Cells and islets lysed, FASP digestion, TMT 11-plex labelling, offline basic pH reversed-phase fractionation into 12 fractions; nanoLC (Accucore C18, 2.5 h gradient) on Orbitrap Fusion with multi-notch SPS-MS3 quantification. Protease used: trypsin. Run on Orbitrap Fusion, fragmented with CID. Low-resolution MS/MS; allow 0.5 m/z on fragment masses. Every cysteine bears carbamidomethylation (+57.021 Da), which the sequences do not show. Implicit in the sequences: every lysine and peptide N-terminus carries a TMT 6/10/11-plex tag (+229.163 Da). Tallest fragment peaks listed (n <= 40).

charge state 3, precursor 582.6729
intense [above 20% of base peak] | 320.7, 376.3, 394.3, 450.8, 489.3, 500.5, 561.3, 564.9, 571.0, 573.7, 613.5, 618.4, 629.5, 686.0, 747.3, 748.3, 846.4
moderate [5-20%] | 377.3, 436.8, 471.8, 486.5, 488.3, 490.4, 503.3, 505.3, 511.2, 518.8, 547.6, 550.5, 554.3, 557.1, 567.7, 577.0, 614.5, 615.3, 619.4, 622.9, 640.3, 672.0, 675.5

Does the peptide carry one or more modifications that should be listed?
Nope.

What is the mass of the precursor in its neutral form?
Taking the proton mass 1.00728 off the m/z and then multiplying by 3 gives 1744.997 Da.

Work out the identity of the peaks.
376.3 = y1 | 489.3 = y2 | 618.4 = y3 | 747.3 = y4 | 846.4 = y5 | 622.9 = y8++ | 503.3 = b2 | 640.3 = b3 | 320.7 = b3++ | 394.3 = b4++ | 450.8 = b5++ | 500.5 = b6++ | 564.9 = b7++ | 629.5 = b8++ | 686.0 = b9++ | 613.5 = y8-H2O++ | 377.3 = y1 iso1 | 490.4 = y2 iso1 | 619.4 = y3 iso1 | 748.3 = y4 iso1

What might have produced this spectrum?
CLHFLVEELK
Certainty: 99%

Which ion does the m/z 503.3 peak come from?
Peak at m/z 503.3, assigned b2: the first 2 residues (CL), charge 1+.

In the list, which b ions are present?
b2, b3, b4, b5, b6, b7, b8 and b9.